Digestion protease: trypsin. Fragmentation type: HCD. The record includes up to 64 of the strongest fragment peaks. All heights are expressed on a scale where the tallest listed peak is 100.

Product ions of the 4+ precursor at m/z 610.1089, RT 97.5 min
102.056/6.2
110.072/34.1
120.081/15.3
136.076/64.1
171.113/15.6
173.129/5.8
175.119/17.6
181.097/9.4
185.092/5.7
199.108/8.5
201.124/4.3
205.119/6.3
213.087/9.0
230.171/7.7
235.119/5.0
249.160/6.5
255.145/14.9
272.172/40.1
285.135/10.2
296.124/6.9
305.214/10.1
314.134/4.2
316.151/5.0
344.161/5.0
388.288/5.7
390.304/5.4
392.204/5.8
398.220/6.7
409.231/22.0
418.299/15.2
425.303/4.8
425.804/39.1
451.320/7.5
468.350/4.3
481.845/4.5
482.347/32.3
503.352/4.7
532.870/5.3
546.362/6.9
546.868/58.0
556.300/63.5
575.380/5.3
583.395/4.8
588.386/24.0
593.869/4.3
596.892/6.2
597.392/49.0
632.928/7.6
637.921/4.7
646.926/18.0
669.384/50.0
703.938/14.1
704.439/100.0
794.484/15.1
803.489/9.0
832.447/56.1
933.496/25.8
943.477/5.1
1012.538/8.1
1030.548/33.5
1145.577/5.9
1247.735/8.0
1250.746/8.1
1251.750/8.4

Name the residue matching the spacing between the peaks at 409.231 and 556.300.
The distance between the peaks is 147.069, which fits the residue mass of phenylalanine (F), 147.068.

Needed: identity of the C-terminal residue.
Arginine (R).

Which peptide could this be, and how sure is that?
1. [TMTpro]-IK[TMTpro]LETVDPTYIFHPR (prob. 99%)

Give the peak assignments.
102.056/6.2 E immonium
110.072/34.1 H immonium
120.081/15.3 F immonium
136.076/64.1 Y immonium
171.113/15.6 int PT-28
173.129/5.8 int TV-28
175.119/17.6 y1
181.097/9.4 int PT-18
185.092/5.7 int DP-28
199.108/8.5 int PT
201.124/4.3 int TV
205.119/6.3 y3^2
213.087/9.0 int DP
230.171/7.7 none
235.119/5.0 int HP
249.160/6.5 none
255.145/14.9 y2-17
272.172/40.1 y2
285.135/10.2 int FH
296.124/6.9 int DPT-18
305.214/10.1 intact tag
314.134/4.2 int DPT
316.151/5.0 int TVD
344.161/5.0 none
388.288/5.7 none
390.304/5.4 a1
392.204/5.8 y3-17
398.220/6.7 int IFH
409.231/22.0 y3
418.299/15.2 b1
425.303/4.8 none
425.804/39.1 b2^2
451.320/7.5 none
468.350/4.3 none
481.845/4.5 none
482.347/32.3 b3^2
503.352/4.7 none
532.870/5.3 none
546.362/6.9 none
546.868/58.0 b4^2
556.300/63.5 y4
575.380/5.3 none
583.395/4.8 none
588.386/24.0 b5-18^2
593.869/4.3 none
596.892/6.2 none
597.392/49.0 b5^2
632.928/7.6 none
637.921/4.7 b6-18^2
646.926/18.0 b6^2
669.384/50.0 y5
703.938/14.1 none
704.439/100.0 b7^2
794.484/15.1 b9-18^2
803.489/9.0 b9^2
832.447/56.1 y6
933.496/25.8 y7
943.477/5.1 none
1012.538/8.1 y8-18
1030.548/33.5 y8
1145.577/5.9 y9
1247.735/8.0 none
1250.746/8.1 none
1251.750/8.4 none

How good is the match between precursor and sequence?
Calculated m/z: 610.1079; error: +1.6 ppm.

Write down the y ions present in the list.
y1, y2, y3, y4, y5, y6, y7, y8 and y9.

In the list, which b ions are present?
b1, b2, b3, b4, b5, b6, b7 and b9.